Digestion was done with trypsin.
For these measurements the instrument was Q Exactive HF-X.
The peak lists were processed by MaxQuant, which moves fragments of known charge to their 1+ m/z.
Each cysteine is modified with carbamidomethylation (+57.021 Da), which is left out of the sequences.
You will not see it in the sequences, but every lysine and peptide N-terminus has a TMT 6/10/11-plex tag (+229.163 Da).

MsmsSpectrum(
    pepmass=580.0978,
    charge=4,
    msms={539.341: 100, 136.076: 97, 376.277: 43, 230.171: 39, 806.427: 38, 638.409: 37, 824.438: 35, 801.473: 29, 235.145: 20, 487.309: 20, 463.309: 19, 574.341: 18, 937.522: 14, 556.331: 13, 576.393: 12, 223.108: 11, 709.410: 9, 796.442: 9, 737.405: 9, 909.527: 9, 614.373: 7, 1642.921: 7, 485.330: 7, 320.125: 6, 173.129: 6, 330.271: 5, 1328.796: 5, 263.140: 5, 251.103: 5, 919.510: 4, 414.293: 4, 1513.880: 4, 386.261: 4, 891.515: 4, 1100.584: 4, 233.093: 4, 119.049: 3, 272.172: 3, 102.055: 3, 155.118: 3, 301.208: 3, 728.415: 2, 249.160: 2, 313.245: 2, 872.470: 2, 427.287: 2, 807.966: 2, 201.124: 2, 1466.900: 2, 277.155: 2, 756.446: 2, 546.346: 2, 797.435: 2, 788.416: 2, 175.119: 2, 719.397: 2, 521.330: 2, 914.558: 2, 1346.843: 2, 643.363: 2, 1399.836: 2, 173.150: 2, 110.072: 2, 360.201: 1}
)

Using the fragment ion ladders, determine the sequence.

The precursor appears at m/z 580.0978 with charge 4+; its neutral mass is 2316.362 Da.

Series: y; read from: C-terminus; start: water plus a proton (19.018):
y1 376.277: +357.259 = K(+229.16)
y2 463.309: +87.032 = S
y3 576.393: +113.084 = L/I
y? 1346.843: +770.450 = a gap that this step does not resolve
Delta (MH+ - last y): 970.53 = a gap that this step does not resolve

b series, reading in from the N-terminus, initial value a proton (1.007):
b1 301.208: +300.201 = A with the terminal +229.16
b2 414.293: +113.085 = L/I
b3 485.330: +71.037 = A
b4 614.373: +129.043 = E
b5 728.415: +114.042 = N
b7 872.470: +144.055 = possibly G + S
b9 1328.796: +456.326 = possibly K(+229.16) + V
b10 1399.836: +71.040 = A
b11 1513.880: +114.044 = N
b12 1642.921: +129.041 = E

b 872.470 plus y 1346.843 differs from the neutral mass plus two protons by 99.06 = V
b 1328.796 plus y 1346.843 differs from the neutral mass plus two protons by 357.26 = K(+229.16)
b 1642.921 plus y 576.393 differs from the neutral mass plus two protons by 99.06 = V

The steps fix ALAEN(144.055 Da)VKANEVLSK, where a mass stands for residues that they leave open. Each L may be isoleucine.

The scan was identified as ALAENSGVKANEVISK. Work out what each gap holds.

Gap 144.055 -> SG (144.053)
The peptide's calculated mass is 2316.362 Da.

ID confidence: 99%
Assignments: 102.055 immonium E | 230.171 tag ion | 301.208 b1 | 376.277 y1 | 414.293 b2 | 463.309 y2 | 485.330 b3 | 576.393 y3 | 614.373 b4 | 728.415 b5 | 797.435 b6-H2O | 872.470 b7 | 1328.796 b9 | 1346.843 y8 | 1399.836 b10 | 1513.880 b11 | 1642.921 b12